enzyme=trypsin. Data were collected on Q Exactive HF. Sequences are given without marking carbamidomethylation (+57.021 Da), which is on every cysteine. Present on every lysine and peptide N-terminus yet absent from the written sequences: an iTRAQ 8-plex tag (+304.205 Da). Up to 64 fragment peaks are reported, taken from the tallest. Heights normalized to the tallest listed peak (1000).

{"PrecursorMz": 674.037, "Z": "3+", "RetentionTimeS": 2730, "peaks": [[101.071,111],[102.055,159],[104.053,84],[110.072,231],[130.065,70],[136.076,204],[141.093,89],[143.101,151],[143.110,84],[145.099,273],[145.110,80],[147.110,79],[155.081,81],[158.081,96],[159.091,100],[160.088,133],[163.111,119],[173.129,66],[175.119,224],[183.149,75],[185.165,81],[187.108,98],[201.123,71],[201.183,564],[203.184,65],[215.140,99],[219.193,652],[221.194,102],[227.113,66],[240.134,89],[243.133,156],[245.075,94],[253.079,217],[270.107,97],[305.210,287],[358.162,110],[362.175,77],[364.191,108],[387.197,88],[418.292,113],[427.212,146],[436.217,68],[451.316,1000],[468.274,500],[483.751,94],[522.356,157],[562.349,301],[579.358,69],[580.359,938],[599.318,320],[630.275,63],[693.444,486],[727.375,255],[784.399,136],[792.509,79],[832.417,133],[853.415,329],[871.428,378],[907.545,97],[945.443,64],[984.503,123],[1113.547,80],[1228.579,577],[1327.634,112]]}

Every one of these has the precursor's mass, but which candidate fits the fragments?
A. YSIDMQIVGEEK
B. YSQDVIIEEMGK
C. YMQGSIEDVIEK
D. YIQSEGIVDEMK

Answer: C
Matched fragment ions of the b and y series: 3 for A, 2 for B, 14 for C and 2 for D.

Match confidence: high
Assigned peaks: imm. Q at 101.07, imm. E at 102.06, imm. M at 104.05, imm. Y at 136.08, internal SI-CO at 173.13, internal SI at 201.12, internal IE-CO at 215.14, internal IE at 243.13, internal ED at 245.08, whole tag at 305.21, internal IED at 358.16, y1 at 451.32, b1 at 468.27, y2-H2O at 562.35, y2 at 580.36, b2 at 599.32, y3 at 693.44, b3 at 727.38, b4 at 784.40, y4 at 792.51, b5-H2O at 853.42, b5 at 871.43, y5 at 907.55, b6 at 984.50, b7 at 1113.55, b8 at 1228.58, b9 at 1327.63